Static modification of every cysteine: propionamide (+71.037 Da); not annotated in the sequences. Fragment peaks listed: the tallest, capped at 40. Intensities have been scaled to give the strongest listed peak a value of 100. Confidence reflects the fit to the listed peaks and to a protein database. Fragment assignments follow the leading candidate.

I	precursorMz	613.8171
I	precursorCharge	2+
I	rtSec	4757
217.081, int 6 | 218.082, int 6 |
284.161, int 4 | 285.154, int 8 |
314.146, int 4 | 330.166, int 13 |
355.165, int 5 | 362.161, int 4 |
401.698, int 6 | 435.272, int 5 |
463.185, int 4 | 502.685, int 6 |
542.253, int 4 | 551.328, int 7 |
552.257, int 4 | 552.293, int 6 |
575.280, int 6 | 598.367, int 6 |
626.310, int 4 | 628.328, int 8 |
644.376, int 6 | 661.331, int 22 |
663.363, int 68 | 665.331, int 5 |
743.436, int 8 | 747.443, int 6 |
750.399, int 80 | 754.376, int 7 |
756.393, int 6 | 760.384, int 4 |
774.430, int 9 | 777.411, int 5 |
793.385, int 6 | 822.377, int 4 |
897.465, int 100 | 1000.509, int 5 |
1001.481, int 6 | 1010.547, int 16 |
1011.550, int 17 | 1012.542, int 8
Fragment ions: y3 +LFR = 435.272, y5 +PM = 663.363, y6 +S = 750.399, y7 +F = 897.465, y8 +I = 1010.547, b2 +SE = 217.081, b3 +I = 330.166, y8 13C = 1011.550
Assignment: SEIFSPMLFR
Certainty: confident, 99%
Modifications: none
Calculated monoisotopic mass: 1225.6165 Da
Precursor error: +2.5 ppm
Intensity explained: 60%
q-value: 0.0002
Source protein: Phosphatidylinositol 3-kinase regulatory subunit alpha (PIK3R1, P27986)
Peptide ends: one end was not made by the enzyme
Residues the ladder does not order: S1-E2, P6-M7, L8-R10

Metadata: The material is from Homo sapiens. Conditions of this sample: material: cerebral cortex; clinical group: Alzheimer disease; extract: sarkosyl-insoluble fraction. Digestion protease: trypsin. MS used: timsTOF Pro.